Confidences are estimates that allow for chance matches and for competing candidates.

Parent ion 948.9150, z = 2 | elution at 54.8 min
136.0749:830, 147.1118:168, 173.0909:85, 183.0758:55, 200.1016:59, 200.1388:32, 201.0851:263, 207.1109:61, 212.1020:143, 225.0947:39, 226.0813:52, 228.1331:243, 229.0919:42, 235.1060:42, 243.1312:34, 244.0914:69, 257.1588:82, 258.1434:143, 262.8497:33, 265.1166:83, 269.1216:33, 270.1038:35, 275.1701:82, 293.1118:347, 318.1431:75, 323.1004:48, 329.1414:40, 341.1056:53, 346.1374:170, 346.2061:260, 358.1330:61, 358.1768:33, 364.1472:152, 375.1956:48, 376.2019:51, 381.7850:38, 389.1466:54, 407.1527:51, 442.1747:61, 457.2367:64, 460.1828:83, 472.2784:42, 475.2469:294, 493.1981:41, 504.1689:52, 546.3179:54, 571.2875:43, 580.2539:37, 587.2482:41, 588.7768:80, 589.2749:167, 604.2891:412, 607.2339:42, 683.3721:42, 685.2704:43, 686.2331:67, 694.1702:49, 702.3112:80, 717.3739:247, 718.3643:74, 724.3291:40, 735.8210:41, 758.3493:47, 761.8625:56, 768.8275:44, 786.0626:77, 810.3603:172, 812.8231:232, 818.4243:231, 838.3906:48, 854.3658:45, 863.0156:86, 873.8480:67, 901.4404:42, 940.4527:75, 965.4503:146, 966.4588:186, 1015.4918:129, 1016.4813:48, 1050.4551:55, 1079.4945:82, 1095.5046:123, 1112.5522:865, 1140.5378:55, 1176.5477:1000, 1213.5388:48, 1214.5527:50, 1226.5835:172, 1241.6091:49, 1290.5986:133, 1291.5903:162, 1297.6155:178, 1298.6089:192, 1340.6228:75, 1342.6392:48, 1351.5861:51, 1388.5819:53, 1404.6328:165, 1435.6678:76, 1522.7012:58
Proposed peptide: EAYENNPNM[Oxidation]TLEEAQK, very strong, 99%
Modified residues: oxidation on M9
Formula: C78H121N21O32S
Mass error: -2.8 ppm
Residues the ladder does not order: E1-A2
Identified fragments: y1 at 147.11, y2 at 275.17, y3 at 346.21, y4 at 475.25, y5 at 604.29, y6 at 717.37, y7 at 818.42, y8 at 965.45, y9 at 1079.49, y10 at 1176.55, y10^2 at 588.78, y11 at 1290.60, y12 at 1404.63, b2 at 201.09, b3 at 364.15, b5 at 607.23, y2-H2O at 257.16, y2-NH3 at 258.14, y4-H2O at 457.24, y9-CH4SO at 1015.49, y10-CH4SO at 1112.55, b2-H2O at 183.08, b3-H2O at 346.14, a2 at 173.09, internal-AQ at 200.10, internal-AY-CO at 207.11, internal-NP at 212.10, internal-EN-H2O at 226.08, internal-NN at 229.09, internal-AY at 235.11, internal-LE at 243.13, internal-EN at 244.09, internal-YE-CO at 265.12, internal-YE at 293.11, internal-EAQ at 329.14, internal-ENN at 358.13, internal-YEN at 407.15, internal-PNM[Oxidation]T at 460.18, internal-PNM[Oxidation]TLE at 702.31, imm Y at 136.07

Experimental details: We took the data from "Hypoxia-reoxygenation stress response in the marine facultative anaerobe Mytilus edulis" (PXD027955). Species: Mytilus edulis. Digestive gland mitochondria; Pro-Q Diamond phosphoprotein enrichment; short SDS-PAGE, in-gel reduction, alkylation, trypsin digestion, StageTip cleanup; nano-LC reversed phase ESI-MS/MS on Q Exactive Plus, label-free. Conditions of this sample: material: digestive gland mitochondria; extract: phosphoprotein enrichment; treatment: normoxic control. The proteins were cleaved with trypsin.